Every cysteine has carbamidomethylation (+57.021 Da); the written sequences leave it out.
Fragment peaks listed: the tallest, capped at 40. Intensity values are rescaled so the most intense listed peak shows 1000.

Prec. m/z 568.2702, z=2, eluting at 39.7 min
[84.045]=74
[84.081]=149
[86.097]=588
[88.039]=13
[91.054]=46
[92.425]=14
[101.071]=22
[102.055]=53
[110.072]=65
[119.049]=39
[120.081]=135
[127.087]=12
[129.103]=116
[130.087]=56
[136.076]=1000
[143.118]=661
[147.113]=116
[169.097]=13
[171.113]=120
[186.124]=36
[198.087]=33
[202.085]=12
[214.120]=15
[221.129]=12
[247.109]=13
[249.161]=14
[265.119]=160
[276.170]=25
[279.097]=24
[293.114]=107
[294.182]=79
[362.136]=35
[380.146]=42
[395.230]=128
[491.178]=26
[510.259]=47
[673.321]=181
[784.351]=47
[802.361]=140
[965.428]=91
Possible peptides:
1) GLYEYDTFK (0.99)
Protein's organism: Helicobacter pylori; Precursor neutral mass: 1134.526 Da; Order not shown by the fragments: G1-L2
Assigned peaks:
84.05 → imm(E-H2O)
84.08 → imm(K-NH3)
86.10 → imm(L/I)
88.04 → imm(D)
102.06 → imm(E)
120.08 → imm(F)
129.10 → y1-H2O
130.09 → y1-NH3
136.08 → imm(Y)
143.12 → a2
147.11 → y1
171.11 → b2
265.12 → int(YE-CO)
276.17 → y2-H2O
279.10 → int(YD)
293.11 → int(YE)
294.18 → y2
362.14 → int(YDT-H2O)
380.15 → int(YDT)
395.23 → y3
510.26 → y4
673.32 → y5
784.35 → y6-H2O
802.36 → y6
965.43 → y7

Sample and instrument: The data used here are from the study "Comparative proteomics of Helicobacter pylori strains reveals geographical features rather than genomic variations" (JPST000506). Conditions of this sample: organism: Helicobacter pylori. Protease used: trypsin.